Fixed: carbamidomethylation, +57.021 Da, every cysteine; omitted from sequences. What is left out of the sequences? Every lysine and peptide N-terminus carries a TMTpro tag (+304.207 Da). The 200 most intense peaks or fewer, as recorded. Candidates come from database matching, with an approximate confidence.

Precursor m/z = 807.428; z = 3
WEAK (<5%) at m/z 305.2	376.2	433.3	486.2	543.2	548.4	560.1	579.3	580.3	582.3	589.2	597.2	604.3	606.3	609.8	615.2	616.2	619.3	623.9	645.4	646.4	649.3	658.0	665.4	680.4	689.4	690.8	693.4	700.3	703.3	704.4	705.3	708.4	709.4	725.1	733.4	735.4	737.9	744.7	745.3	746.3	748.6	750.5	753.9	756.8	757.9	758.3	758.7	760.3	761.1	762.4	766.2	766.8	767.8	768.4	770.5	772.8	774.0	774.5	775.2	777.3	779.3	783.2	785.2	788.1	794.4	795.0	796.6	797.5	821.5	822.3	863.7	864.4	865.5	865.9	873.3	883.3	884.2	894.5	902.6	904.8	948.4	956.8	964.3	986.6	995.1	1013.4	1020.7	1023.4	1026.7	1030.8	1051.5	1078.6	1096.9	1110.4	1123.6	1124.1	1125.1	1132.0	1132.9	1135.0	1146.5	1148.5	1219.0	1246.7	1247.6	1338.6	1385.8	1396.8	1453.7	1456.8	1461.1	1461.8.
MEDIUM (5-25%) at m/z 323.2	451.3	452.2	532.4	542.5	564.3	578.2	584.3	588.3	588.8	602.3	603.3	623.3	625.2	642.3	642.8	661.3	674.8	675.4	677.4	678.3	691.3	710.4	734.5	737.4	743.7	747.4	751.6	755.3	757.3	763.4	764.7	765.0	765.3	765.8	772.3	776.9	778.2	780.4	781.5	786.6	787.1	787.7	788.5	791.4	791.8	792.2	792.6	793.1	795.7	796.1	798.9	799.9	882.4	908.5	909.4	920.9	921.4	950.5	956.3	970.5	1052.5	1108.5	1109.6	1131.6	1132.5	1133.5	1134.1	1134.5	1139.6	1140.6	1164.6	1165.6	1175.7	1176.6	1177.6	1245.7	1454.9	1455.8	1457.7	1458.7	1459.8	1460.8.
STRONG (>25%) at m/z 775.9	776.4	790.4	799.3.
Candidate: SEGLSMAQHPGLSSGPEK, 90%
Formula: C91[13C]14H172N24[15N]4O34S | Calculated mass: 2419.2663 Da | Share of listed intensity explained: 9% | Bond coverage: 8 of 17 | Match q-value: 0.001 | Protein: rRNA methyltransferase 1, mitochondrial (MRM1, Q6IN84) | Taxon: Homo sapiens
Ions assigned: 451.3 (y1), 580.3 (y2), 677.4 (y3), 734.5 (y4), 821.5 (y5), 908.5 (y6), 1175.7 (y9), 588.8 (y9++), 1108.5 (b8), 1245.7 (b9), 757.3 (b12++), 791.8 (b13-H2O++ or b13-NH3++), 452.2 (y1 M+1), 735.4 (y4 M+1), 1246.7 (b9 M+1)

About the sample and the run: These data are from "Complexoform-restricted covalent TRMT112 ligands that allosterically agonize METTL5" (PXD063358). Sample origin: Homo sapiens. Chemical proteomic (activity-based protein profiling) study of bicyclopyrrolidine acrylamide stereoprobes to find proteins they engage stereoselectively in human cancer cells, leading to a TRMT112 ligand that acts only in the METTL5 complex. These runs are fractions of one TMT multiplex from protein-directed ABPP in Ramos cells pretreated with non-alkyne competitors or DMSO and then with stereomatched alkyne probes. Sample details: strain: Ramos; material: cells; extract: streptavidin enrichment of probe-labelled proteins (protein-directed ABPP); method: TMT multiplex, MS3, Orbitrap; multiplexed conditions: DMSO or competitors FWG-1A, FWG-1B, FWG-2A, FWG-2B (50 µM, 3 h) followed by alkyne probes FWG-3A, FWG-3B, FWG-4A, FWG-4B (10 µM, 1 h); fraction: 07. enzyme=trypsin. Ion dissociation was performed by CID. Expect fragment mass errors of up to 0.5 m/z.